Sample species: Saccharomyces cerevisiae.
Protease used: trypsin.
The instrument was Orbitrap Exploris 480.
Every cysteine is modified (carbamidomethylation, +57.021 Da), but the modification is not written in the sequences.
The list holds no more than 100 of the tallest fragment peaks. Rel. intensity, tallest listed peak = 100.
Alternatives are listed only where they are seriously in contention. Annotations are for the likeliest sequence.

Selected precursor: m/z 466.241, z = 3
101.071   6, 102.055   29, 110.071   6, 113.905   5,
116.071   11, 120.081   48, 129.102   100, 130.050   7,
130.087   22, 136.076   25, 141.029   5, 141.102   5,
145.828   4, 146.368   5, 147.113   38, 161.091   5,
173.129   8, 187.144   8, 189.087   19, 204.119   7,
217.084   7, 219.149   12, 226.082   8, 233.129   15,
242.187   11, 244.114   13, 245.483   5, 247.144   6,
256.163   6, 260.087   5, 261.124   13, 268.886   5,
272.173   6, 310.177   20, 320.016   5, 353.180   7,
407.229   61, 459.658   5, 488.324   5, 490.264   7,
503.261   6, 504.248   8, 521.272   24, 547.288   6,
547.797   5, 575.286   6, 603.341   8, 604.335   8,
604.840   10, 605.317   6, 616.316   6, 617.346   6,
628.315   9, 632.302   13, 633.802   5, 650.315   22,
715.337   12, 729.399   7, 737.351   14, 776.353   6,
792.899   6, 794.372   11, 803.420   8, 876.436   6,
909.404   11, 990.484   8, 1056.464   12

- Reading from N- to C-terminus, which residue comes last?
  That is lysine (K).

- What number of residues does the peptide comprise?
  The peptide has 12 residues.

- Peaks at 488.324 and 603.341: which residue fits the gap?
  The step is 115.017; aspartate (D) has residue mass 115.027 and matches it.

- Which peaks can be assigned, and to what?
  {"y1-H2O": 129.102, "y3": 407.229, "Imm-F": 120.081, "y1": 147.113, "Imm-E": 102.055, "Imm-Y": 136.076, "y4": 521.272, "y5": 650.315, "y1-NH3": 130.087, "y2": 310.177, "internal SE-CO": 189.087, "internal PY-CO": 233.129, "y6": 737.351, "y5-H2O": 632.302, "internal PY": 261.124, "internal VF-CO": 219.149, "y9": 1056.464, "b2": 242.187, "y8": 909.404, "y7": 794.372, "b9": 990.484, "y4-NH3": 504.248, "b5": 603.341, "y3^2": 204.119, "b7-H2O": 729.399, "internal KVFD": 490.264, "internal SE": 217.084, "internal VF": 247.144, "b8": 876.436, "y4-H2O": 503.261, "y7-H2O": 776.353, "b4": 488.324, "y11-NH3^2": 633.802, "internal DGS": 260.087}

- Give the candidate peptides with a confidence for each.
  LKVFDGSENPYK
Assignment confidence: 0.99

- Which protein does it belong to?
  Large ribosomal subunit protein uL13m (MRPL23, Q12487), residues 126 to 137.

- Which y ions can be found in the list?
  y1, y2, y3, y4, y5, y6, y7, y8 and y9.